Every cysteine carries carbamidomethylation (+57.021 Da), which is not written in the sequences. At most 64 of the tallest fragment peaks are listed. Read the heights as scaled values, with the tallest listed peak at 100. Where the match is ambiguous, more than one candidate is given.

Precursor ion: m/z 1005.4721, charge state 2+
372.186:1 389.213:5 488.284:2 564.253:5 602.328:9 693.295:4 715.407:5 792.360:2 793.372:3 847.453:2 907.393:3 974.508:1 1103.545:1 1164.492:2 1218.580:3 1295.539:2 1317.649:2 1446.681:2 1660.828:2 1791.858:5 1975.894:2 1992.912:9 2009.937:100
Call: MSMK(+86.04)EVDEQMLNVQNK [fairly high, 90%]
Calculated monoisotopic mass: 2008.9268 Da | Error: +1.4 ppm | Matched intensity: 91% | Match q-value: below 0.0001 | Stretches of unproven order: M1-S2, Q14-K16
Fragment assignments:
2009.937 precursor
602.328 y5
715.407 y6
1791.858 y14
389.213 y3
564.253 b4
693.295 b5
1218.580 y10
907.393 b7
1295.539 b10
488.284 y4
1317.649 y11
1164.492 b9
1446.681 y12
792.360 b6
1660.828 y13
1103.545 y9
372.186 y3-NH3
974.508 y8

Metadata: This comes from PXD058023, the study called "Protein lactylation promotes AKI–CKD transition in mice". Sample origin: Mus musculus. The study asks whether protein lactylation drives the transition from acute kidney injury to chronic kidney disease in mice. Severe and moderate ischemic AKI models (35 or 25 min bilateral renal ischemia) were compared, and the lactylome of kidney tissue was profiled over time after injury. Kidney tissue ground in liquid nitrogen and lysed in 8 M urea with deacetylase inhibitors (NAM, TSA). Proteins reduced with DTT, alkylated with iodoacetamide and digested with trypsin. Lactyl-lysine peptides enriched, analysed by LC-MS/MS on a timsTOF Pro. Sample details: material: kidney. Digestion of the proteins employed trypsin. The instrument was timsTOF Pro. Multiply charged fragments may be listed at their singly charged m/z, since the data were charge-deconvoluted.